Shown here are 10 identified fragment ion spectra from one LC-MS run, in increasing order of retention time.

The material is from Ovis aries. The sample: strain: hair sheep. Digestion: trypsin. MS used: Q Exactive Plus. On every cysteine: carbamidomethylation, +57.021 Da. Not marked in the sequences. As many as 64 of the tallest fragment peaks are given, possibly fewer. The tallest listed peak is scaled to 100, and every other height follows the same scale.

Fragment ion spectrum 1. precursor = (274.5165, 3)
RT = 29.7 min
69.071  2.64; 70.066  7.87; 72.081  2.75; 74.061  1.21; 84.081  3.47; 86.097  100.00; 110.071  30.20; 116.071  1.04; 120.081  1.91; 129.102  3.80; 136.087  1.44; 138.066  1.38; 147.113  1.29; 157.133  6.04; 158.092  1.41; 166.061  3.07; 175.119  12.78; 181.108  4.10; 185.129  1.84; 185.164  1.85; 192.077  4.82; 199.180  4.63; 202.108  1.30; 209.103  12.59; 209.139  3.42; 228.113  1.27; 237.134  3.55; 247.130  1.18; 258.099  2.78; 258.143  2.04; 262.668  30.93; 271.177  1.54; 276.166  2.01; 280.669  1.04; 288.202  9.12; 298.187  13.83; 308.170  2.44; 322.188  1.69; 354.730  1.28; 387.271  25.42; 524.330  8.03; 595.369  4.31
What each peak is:
m/z 175.12: y1 +R
m/z 288.20: y2 +I
m/z 387.27: y3 +V
m/z 524.33: y4 +H
m/z 262.67: y4++
m/z 595.37: y5 +A
m/z 298.19: y5++
m/z 354.73: y6++ +I
m/z 158.09: y1-NH3
m/z 271.18: y2-NH3
m/z 199.18: a2
m/z 157.13: internal-IA-CO
m/z 181.11: internal-AH-CO
m/z 185.13: internal-IA
m/z 209.10: internal-AH
m/z 209.14: internal-HV-CO
m/z 237.13: internal-HV
m/z 308.17: internal-AHV
m/z 322.19: internal-IAH
m/z 72.08: imm(V)
m/z 86.10: imm(L/I)
m/z 110.07: imm(H)
Leading candidate: LIAHVIR
Certainty: confident
Formula: C38H68N12O8
Matched intensity: 86%
Bond coverage: 6 of 6
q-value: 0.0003

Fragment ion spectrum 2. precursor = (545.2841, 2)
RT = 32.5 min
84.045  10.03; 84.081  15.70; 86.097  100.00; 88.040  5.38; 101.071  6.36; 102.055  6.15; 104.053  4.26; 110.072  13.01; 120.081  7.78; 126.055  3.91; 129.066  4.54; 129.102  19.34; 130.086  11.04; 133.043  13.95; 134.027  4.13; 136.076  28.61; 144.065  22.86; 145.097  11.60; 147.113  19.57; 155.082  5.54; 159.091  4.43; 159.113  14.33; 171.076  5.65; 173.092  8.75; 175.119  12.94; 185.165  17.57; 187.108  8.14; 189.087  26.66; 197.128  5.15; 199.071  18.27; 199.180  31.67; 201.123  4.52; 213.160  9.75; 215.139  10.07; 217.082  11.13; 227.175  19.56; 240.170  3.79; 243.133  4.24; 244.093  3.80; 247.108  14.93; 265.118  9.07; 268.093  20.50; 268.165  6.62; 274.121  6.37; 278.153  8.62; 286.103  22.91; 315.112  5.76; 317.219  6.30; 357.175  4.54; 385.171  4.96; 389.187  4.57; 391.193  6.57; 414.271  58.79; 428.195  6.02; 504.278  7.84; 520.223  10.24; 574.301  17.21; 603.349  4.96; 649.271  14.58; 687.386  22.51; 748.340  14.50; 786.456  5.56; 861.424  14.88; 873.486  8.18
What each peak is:
m/z 147.11: y1 +K
m/z 317.22: y3 +GI
m/z 414.27: y4 +P
m/z 574.30: y5 +C
m/z 687.39: y6 +I
m/z 786.46: y7 +V
m/z 873.49: y8 +S
m/z 217.08: b2 +DT
m/z 129.10: y1-H2O
m/z 130.09: y1-NH3
m/z 199.07: b2-H2O
m/z 286.10: b3-H2O
m/z 385.17: b4-H2O
m/z 88.04: a1
m/z 189.09: a2
m/z 155.08: internal-PG
m/z 159.11: internal-SV-CO
m/z 185.17: internal-VI-CO
m/z 187.11: internal-SV
m/z 213.16: internal-VI
m/z 268.17: internal-PGI
m/z 274.12: internal-IC
m/z 315.11: internal-CPG
m/z 428.20: internal-ICPG
m/z 84.08: imm(K-NH3)
m/z 86.10: imm(L/I)
m/z 133.04: imm(C(cam))
Leading candidate: DTSVICPGIK
Certainty: confident
Formula: C46H80N12O16S
Matched intensity: 56%
Bond coverage: 7 of 9
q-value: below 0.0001

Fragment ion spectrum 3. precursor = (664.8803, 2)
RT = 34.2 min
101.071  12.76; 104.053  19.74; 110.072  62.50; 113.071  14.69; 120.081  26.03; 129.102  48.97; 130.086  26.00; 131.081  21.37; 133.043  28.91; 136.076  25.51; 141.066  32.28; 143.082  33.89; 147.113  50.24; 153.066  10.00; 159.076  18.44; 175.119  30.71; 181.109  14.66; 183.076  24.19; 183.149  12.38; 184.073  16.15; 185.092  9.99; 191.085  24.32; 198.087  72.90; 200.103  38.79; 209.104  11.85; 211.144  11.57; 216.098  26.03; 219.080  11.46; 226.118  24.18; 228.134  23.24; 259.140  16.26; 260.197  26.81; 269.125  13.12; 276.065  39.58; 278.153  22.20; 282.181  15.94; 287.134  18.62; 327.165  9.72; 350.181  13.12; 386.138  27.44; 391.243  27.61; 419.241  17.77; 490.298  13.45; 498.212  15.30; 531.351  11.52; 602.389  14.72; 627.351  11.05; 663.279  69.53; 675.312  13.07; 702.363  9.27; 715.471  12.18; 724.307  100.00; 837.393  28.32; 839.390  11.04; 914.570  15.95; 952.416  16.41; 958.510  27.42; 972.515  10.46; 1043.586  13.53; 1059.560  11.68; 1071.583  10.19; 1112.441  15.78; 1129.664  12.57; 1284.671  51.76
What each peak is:
m/z 147.11: y1 +K
m/z 260.20: y2 +I
m/z 531.35: y5 +TAV
m/z 602.39: y6 +A
m/z 715.47: y7 +L
m/z 914.57: y9 +AQ
m/z 1129.66: y11 +SQ
m/z 200.10: b2 +AQ
m/z 287.13: b3 +S
m/z 129.10: y1-H2O
m/z 130.09: y1-NH3
m/z 183.08: b2-NH3
m/z 269.13: b3-H2O
m/z 259.14: a3
m/z 101.07: imm(Q)
Leading candidate: AQSQAQLATAVIK
Certainty: confident
Formula: C57H101N17O19
Matched intensity: 22%
Bond coverage: 8 of 12
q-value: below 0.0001
Probable second peptide in the scan: GTGAPLAHPQTPSFHTTLR, charge 3, m/z 663.68; its peaks: b2 159.08, y1 175.12, b3 216.10, y4 490.30, y8 958.51, y9 1059.56, y11 1284.67

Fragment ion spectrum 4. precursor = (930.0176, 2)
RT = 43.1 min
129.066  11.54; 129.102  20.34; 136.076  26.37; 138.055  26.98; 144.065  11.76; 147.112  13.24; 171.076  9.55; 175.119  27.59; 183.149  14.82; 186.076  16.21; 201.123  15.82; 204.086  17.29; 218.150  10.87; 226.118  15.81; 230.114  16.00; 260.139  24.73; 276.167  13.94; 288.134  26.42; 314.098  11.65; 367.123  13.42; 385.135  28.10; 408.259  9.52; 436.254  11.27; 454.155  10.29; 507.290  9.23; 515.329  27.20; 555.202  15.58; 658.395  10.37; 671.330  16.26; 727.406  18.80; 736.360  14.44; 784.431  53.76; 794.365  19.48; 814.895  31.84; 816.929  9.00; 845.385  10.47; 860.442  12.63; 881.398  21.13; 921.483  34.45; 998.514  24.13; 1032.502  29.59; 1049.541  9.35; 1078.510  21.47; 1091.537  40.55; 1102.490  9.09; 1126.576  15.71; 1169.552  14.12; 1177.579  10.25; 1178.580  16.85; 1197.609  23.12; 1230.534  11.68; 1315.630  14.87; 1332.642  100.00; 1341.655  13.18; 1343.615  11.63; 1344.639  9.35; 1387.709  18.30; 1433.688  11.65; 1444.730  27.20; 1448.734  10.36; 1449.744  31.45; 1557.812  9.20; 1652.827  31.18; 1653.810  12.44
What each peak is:
m/z 147.11: y1 +K
m/z 218.15: y2 +A
m/z 998.51: y10
m/z 1126.58: y11 +Q
m/z 1197.61: y12 +A
m/z 816.93: y17++
m/z 129.10: y1-H2O
m/z 201.12: y2-NH3
m/z 136.08: imm(Y)
Leading candidate: LIPAGPIAQGTTTSAYVAK
Certainty: probable
Formula: C84H139N21O26
Matched intensity: 13%
Bond coverage: 6 of 18
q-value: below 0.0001

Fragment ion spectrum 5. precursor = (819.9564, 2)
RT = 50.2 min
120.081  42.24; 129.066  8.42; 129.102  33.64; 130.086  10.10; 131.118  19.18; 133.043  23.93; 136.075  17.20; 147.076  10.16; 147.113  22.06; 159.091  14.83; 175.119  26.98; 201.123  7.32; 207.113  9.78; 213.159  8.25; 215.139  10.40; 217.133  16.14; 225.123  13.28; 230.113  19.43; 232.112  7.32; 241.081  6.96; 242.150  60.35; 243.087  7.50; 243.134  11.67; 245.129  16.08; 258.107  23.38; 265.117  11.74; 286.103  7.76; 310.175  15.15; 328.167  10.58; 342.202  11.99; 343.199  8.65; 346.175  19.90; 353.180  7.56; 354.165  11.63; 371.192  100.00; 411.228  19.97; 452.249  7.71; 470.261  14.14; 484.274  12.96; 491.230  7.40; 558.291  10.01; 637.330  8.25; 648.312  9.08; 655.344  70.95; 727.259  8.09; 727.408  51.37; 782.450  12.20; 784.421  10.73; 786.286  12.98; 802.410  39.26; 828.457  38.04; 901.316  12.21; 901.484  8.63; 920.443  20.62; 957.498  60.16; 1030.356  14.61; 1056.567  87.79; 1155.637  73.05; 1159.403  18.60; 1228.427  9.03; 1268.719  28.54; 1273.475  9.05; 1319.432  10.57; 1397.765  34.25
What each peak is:
m/z 175.12: y1 +R
m/z 727.41: y7
m/z 828.46: y8 +T
m/z 957.50: y9 +E
m/z 1056.57: y10 +V
m/z 1155.64: y11 +V
m/z 1268.72: y12 +I
m/z 1397.77: y13 +E
m/z 242.15: b2 +IQ
m/z 371.19: b3 +E
m/z 484.27: b4 +I
m/z 225.12: b2-NH3
m/z 353.18: b3-H2O
m/z 354.17: b3-NH3
m/z 343.20: a3
m/z 213.16: internal-IV
m/z 215.14: internal-EI-CO
m/z 230.11: internal-QE-CO
m/z 243.13: internal-EI
m/z 258.11: internal-QE
m/z 342.20: internal-EIV
m/z 470.26: internal-QEIV
Leading candidate: IQEIVVETPALAAER
Certainty: confident
Formula: C72H123N19O24
Matched intensity: 52%
Bond coverage: 8 of 14
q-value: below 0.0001

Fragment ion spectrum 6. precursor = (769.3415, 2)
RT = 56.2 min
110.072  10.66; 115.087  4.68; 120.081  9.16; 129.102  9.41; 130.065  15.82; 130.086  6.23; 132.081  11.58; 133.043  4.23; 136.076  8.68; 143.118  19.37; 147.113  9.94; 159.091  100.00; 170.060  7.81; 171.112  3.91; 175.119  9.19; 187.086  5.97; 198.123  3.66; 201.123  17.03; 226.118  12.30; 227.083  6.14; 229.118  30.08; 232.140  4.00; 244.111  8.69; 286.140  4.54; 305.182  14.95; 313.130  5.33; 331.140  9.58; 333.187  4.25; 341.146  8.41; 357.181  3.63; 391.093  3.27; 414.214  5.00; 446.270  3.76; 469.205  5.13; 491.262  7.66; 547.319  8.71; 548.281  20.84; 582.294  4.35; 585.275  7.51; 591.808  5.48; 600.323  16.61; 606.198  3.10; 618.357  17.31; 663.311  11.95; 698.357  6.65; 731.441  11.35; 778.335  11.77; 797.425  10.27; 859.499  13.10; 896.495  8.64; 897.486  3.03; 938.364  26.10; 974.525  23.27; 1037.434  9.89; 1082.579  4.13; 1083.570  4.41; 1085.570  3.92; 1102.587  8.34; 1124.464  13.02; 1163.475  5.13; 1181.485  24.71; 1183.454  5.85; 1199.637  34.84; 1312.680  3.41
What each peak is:
m/z 147.11: y1 +K
m/z 305.18: y3 +GT
m/z 491.26: y4 +W
m/z 548.28: y5 +G
m/z 663.31: y6 +D
m/z 778.34: y7 +D
m/z 938.36: y8 +C
m/z 1037.43: y9 +V
m/z 1124.46: y10 +S
m/z 1181.49: y11 +G
m/z 171.11: b2 +GI
m/z 414.21: b4 +WG
m/z 129.10: y1-H2O
m/z 130.09: y1-NH3
m/z 1163.48: y11-H2O
m/z 143.12: a2
m/z 313.13: internal-WGS-H2O
m/z 331.14: internal-WGS
m/z 391.09: internal-CDD
m/z 133.04: imm(C(cam))
m/z 159.09: imm(W)
Leading candidate: GIWGSVCDDGWGTK
Certainty: confident
Formula: C67H96N18O22S
Matched intensity: 45%
Bond coverage: 11 of 13
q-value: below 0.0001

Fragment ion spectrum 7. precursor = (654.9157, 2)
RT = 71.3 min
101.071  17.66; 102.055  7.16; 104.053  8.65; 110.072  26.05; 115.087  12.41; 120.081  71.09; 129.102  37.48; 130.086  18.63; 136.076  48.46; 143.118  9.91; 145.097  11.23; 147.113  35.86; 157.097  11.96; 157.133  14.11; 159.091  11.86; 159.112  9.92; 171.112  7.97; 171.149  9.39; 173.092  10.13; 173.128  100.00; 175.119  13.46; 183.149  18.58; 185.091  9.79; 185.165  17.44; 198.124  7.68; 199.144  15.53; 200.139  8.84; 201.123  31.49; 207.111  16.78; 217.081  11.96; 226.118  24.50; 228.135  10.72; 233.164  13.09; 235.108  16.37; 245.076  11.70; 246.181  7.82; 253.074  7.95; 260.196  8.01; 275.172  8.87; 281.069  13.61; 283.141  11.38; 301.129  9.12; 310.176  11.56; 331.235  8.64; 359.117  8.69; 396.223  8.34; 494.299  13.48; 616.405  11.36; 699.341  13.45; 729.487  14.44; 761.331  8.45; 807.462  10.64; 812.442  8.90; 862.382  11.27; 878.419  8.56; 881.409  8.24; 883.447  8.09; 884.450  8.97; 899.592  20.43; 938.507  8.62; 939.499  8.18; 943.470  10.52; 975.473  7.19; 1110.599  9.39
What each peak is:
m/z 147.11: y1 +K
m/z 246.18: y2 +V
m/z 616.41: y6
m/z 729.49: y7 +L
m/z 899.59: y9 +GI
m/z 129.10: y1-H2O
m/z 130.09: y1-NH3
m/z 157.13: a2
m/z 101.07: imm(Q)
Leading candidate: ALPQGILGTVLVK
Certainty: probable
Formula: C61H109N15O16
Matched intensity: 18%
Bond coverage: 5 of 12
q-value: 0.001
Probable second peptide in the scan: TVTAMDVVYALK, charge 2, m/z 655.85; its peaks: b2 201.12, y2 260.20, y3 331.24, y4 494.30, y7 807.46, y8 938.51

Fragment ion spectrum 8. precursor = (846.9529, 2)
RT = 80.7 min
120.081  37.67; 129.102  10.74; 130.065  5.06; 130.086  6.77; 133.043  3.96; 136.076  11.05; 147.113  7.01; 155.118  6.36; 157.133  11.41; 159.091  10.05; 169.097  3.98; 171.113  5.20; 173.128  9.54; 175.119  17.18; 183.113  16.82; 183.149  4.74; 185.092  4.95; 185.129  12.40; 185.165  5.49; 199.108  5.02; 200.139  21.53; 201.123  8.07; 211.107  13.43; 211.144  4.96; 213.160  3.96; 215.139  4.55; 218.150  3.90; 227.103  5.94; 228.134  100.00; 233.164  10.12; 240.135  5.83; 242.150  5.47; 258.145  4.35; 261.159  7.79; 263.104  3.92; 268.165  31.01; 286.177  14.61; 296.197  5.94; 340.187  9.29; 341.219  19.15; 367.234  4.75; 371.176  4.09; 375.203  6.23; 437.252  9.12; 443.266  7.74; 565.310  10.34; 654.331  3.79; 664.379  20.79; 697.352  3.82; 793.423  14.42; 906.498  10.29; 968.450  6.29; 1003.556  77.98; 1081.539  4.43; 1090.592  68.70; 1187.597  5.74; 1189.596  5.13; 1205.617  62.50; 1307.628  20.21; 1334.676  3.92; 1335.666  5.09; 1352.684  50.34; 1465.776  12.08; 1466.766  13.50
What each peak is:
m/z 175.12: y1 +R
m/z 437.25: y3 +YV
m/z 565.31: y4 +Q
m/z 664.38: y5 +V
m/z 793.42: y6 +E
m/z 906.50: y7 +L
m/z 1003.56: y8 +P
m/z 1090.59: y9 +S
m/z 1205.62: y10 +D
m/z 1352.68: y11 +F
m/z 1465.78: y12 +L
m/z 228.13: b2 +IN
m/z 341.22: b3 +L
m/z 1187.60: y10-H2O
m/z 1334.68: y11-H2O
m/z 1335.67: y11-NH3
m/z 211.11: b2-NH3
m/z 200.14: a2
m/z 183.15: internal-PL-CO
m/z 185.09: internal-SP
m/z 211.14: internal-PL
m/z 233.16: internal-LF-CO
m/z 261.16: internal-LF
m/z 263.10: internal-FD
m/z 340.19: internal-PLE
m/z 375.20: internal-NLF
m/z 120.08: imm(F)
m/z 136.08: imm(Y)
Leading candidate: INLFDSPLEVQYVR
Certainty: confident
Formula: C78H121N19O23
Matched intensity: 68%
Bond coverage: 11 of 13
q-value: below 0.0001
Probable second peptide in the scan: ALTVPELTQQMFDAK, charge 2, m/z 846.44; its peaks: y1 147.11, b2 185.13, y2 218.15, b3 286.18, y8 968.45, y9 1081.54, y11 1307.63

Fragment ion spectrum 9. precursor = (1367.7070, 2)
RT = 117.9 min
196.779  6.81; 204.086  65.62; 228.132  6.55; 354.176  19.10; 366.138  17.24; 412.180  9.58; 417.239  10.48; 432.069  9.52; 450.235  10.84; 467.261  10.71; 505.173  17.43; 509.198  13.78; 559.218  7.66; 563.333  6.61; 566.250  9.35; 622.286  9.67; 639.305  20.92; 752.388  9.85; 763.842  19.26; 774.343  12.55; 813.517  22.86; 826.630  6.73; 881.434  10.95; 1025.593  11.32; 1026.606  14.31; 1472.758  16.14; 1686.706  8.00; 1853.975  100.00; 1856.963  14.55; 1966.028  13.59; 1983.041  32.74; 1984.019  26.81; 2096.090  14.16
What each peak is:
m/z 417.24: y3 +LER
m/z 813.52: y7
m/z 1025.59: y9 +PD
m/z 1472.76: y13
m/z 1853.98: y17
m/z 1983.04: y18 +E
m/z 2096.09: y19 +I
m/z 412.18: b5
m/z 639.31: b7 +NL
m/z 752.39: b8 +I
m/z 881.43: b9 +E
m/z 509.20: b6-NH3
m/z 622.29: b7-NH3
m/z 228.13: internal-NL
m/z 354.18: internal-PAAN
m/z 467.26: internal-PAANL
Leading candidate: GDPAANLIEPGNLSCLSPDVLALLER
Certainty: probable
Formula: C118H196N32O40S
Matched intensity: 54%
Bond coverage: 8 of 25
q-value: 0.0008

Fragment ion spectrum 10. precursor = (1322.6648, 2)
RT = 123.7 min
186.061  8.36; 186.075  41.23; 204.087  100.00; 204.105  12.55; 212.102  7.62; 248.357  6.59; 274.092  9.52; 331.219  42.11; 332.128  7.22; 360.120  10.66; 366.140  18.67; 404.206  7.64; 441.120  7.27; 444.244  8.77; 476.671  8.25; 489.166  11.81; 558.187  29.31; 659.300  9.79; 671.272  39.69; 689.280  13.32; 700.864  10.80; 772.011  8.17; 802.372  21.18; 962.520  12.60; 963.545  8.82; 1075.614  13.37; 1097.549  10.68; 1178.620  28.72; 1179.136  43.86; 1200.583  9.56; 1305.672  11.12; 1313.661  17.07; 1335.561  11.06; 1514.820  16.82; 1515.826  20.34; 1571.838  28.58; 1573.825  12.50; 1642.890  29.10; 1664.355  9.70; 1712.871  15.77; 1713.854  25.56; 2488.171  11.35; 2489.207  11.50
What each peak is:
m/z 331.22: y2 +RR
m/z 700.86: y14++
m/z 1178.62: y23++
m/z 360.12: b3 +(+42.01)-MDA
m/z 489.17: b4 +E
m/z 689.28: b6 +SL
m/z 802.37: b7 +L
m/z 1712.87: y17-NH3
m/z 558.19: b5-H2O
m/z 671.27: b6-H2O
m/z 1097.55: b10-H2O
m/z 332.13: a3
m/z 1313.66: parent-H2O++
Leading candidate: (+42.01)-MDAESLLLSLELASGSGQGLSPDRR
Certainty: probable
Formula: C110H186N32O41S
Matched intensity: 33%
Bond coverage: 7 of 24
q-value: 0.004